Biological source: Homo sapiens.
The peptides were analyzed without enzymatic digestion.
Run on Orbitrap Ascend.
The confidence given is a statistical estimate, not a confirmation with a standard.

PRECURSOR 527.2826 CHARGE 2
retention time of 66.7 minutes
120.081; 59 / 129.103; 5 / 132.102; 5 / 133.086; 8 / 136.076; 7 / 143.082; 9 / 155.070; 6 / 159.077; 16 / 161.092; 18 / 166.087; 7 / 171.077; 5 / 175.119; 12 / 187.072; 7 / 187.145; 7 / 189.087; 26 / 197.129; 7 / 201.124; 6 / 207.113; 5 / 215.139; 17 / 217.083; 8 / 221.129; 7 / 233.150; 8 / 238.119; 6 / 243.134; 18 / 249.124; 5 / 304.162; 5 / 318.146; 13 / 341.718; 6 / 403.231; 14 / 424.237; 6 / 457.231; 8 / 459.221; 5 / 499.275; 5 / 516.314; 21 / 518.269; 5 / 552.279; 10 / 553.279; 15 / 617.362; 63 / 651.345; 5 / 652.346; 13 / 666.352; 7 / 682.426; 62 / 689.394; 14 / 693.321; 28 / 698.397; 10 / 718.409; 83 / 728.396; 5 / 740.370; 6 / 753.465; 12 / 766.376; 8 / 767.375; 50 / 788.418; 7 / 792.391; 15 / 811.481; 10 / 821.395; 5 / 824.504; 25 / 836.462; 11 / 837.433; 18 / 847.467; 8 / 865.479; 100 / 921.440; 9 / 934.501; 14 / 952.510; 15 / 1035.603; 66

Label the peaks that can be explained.
y1 +R at 175.119 | y2 +E at 304.162 | y3 +V at 403.231 | y4 +L at 516.314 | y5 +T at 617.362 | y6 +T at 718.409 | y7 +F at 865.479 | y8 +S at 952.510 | b2 +TS at 189.087 | y7-H2O at 847.467 | y7-H2O++ at 424.237 | y8-H2O at 934.501 | b2-H2O at 171.077 | b3-H2O at 318.146 | a2 at 161.092 | internal TL-CO at 187.145 | internal TL-H2O at 197.129 | internal TL at 215.139 | internal FT-CO at 221.129 | internal FT at 249.124 | imm(F) at 120.081

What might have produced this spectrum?
TSFTTLVER (confident)

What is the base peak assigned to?
m/z 865.479 is labelled y7, which refers to the last 7 residues (FTTLVER), charge 1+.

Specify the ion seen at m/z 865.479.
You are looking at y7 at m/z 865.479, which corresponds to the last 7 residues (FTTLVER), charge 1+.

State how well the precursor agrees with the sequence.
That is an error of +0.4 ppm, since the calculated m/z is 527.2824.